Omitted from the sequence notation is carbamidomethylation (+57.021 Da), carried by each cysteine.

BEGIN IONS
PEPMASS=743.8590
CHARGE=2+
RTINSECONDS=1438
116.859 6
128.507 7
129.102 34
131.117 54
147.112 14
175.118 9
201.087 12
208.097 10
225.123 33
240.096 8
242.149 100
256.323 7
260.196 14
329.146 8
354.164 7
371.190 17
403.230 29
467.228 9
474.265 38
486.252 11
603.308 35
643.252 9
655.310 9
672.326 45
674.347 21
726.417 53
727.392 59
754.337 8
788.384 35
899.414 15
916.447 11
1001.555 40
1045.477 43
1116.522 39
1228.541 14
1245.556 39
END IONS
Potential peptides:
#1 LQEAEQNAEAANAK | very high, 99%
Molecular formula: C60H99N19O25
Calculated mass: 1485.7059 Da
Error: -1.7 ppm
Backbone bonds with an ion: 10 of 13
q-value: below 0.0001
Species: Mytilus edulis
Measured neutral mass: 1485.703 Da
Order taken from the database: L1-Q2, A11-A13
Interpreted peaks: b2 242.149 | y10 1045.477 | y12 1245.556 | y11 1116.522 | y5 474.265 | y8 788.384 | y6 603.308 | y1-H2O 129.102 | b2-NH3 225.123 | y4 403.230 | y7 674.347 | b3 371.190 | y9-NH3 899.414 | y1 147.112 | y12-NH3 1228.541 | int. EA 201.087 | y9 916.447 | int. QEA 329.146 | b3-NH3 354.164

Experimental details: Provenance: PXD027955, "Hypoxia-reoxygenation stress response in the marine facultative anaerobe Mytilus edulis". The sample was obtained from Mytilus edulis. The sample: material: digestive gland mitochondria; extract: phosphoprotein enrichment; treatment: hypoxia-reoxygenation (10 min anoxia, 15 min reoxygenation). Proteins were subjected to digestion with trypsin. Which instrument? Q Exactive.